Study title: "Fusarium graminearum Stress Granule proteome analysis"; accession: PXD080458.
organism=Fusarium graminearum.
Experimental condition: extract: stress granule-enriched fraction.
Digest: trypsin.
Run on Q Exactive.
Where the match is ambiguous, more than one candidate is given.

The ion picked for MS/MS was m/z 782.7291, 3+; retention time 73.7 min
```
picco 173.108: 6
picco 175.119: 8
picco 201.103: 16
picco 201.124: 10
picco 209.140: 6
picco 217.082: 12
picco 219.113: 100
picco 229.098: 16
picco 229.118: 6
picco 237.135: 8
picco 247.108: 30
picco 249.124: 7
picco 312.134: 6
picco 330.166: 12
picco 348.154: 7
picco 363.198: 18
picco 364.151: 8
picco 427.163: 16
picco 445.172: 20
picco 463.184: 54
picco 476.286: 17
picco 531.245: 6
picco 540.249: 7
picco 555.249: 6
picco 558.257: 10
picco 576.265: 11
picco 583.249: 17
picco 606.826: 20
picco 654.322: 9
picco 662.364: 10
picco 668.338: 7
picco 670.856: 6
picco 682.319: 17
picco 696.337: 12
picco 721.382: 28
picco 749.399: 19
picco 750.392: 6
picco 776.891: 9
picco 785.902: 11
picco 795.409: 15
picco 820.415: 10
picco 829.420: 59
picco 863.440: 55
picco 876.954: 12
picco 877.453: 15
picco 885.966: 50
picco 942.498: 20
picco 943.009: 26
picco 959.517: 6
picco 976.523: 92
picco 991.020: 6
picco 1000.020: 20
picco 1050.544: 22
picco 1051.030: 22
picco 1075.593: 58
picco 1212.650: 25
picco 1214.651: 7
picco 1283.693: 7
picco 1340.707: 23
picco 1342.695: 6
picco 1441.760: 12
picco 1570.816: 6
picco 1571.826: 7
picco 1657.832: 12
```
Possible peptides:
- (+42.01)-GFTDLLSETGAHVLNSWLSTR (99%)
Modified residues: acetylation on the N-terminus | Elemental formula: C104H160N28O34 | Monoisotopic mass: 2345.1652 Da | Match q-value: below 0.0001 | Protein match: Elongation factor 1-beta (FUG_LOCUS257877, A0A2H3FTD3) | Residues: 2-22 | Protein's organism: Gibberella zeae | Measured neutral mass: 2345.165 Da
Peak assignments: y1 (175.119), internal LS (201.124), internal HV-28 (209.140), internal TD (217.082), a2 (219.113), b2-18 (229.098), internal DL (229.118), internal HV (237.135), b2 (247.108), internal FT (249.124), internal TDL (330.166), b3 (348.154), y3 (363.198), internal FTD (364.151), b4-18 (445.172), b4 (463.184), y4 (476.286), b5-18 (558.257), b5 (576.265), y10(2+) (606.826), y5 (662.364), y12(2+) (670.856), y13(2+) (721.382), y6 (749.399), y14-18(2+) (776.891), y14(2+) (785.902), y15-18(2+) (820.415), y15(2+) (829.420), y7 (863.440), y16-18(2+) (876.954), y16-17(2+) (877.453), y16(2+) (885.966), y17(2+) (942.498), y8 (976.523), y18-18(2+) (991.020), y18(2+) (1000.020), y19(2+) (1050.544), y9 (1075.593), y10 (1212.650), y11 (1283.693), y12 (1340.707), y13 (1441.760), y14 (1570.816), y14+i (1571.826), y15 (1657.832)